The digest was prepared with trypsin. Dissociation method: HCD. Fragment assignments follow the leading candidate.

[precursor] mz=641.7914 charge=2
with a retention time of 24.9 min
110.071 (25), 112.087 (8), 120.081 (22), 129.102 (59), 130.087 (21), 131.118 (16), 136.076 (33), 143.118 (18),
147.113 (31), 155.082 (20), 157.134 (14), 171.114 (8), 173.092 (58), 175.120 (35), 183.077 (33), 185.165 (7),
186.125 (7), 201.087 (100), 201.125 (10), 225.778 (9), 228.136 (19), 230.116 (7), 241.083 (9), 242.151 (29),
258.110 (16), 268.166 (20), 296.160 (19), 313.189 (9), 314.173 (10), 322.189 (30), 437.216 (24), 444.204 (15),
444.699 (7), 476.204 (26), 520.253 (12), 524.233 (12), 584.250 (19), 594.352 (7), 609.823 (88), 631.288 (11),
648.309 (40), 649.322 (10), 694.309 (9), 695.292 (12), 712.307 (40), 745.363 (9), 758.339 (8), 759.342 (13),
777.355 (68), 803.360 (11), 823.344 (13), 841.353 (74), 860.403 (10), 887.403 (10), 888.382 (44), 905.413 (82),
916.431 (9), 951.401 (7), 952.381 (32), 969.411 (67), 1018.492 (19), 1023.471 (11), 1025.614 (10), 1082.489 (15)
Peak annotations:
322.189,y2 +RF
437.216,y3 +D
584.250,y4 +M[Oxidation]
712.307,y5 +Q
841.353,y6 +E
969.411,y7 +Q
1082.489,y8 +I
201.087,b2 +EA
314.173,b3 +I
520.253,y4-CH4SO
648.309,y5-CH4SO
694.309,y5-H2O
695.292,y5-NH3
777.355,y6-CH4SO
823.344,y6-H2O
905.413,y7-CH4SO
951.401,y7-H2O
952.381,y7-NH3
476.204,y7-H2O++
1018.492,y8-CH4SO
183.077,b2-H2O
296.160,b3-H2O
173.092,a2
313.189,AIQ internal
112.087,Imm-R-NH3
120.081,Imm-F
Possible peptides: {"EAIQEQM[Oxidation]DRF": "99%"}
Modified residues: oxidation on M7
Theoretical neutral mass: 1281.5660 Da
Mass error: +1.8 ppm
Intensity explained: 55%
Neutral mass: 1281.568 Da
Order not fixed by the main ion series: E1-A2, R9-F10